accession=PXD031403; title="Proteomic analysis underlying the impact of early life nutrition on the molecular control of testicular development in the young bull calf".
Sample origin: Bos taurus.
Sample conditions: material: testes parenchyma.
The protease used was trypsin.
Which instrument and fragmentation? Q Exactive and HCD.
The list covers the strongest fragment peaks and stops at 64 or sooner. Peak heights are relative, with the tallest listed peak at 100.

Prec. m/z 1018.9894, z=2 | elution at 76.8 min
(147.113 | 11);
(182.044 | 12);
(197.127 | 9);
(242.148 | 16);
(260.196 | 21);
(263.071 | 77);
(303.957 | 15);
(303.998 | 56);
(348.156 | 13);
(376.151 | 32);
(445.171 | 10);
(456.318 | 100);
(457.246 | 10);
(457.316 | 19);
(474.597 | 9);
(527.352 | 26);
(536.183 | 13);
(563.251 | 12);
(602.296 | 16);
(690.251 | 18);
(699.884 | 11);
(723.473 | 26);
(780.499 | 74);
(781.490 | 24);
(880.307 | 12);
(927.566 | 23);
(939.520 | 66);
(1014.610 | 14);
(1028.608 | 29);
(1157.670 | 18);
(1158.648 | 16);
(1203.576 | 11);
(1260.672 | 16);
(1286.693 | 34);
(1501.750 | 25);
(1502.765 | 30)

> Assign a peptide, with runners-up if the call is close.
DM[+15.9949]LC[+57.0215]SQEETFGPVAPVIK - 99%

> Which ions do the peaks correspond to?
y1 147.113 | PV internal 197.127 | y2 260.196 | b2 263.071 | a3 348.156 | b3 376.151 | y4 456.318 | y5 527.352 | b4 536.183 | y7 723.473 | y8 780.499 | b7 880.307 | y9 927.566 | y10 1028.608 | y11 1157.670 | y12 1286.693

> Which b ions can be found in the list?
b2, b3, b4 and b7.

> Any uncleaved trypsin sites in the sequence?
None were missed.

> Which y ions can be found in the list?
y1, y2, y4, y5, y7, y8, y9, y10, y11 and y12.

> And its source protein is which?
Succinate-semialdehyde dehydrogenase (ALDH5A1, A0AAA9TXM1), residues 422 to 439.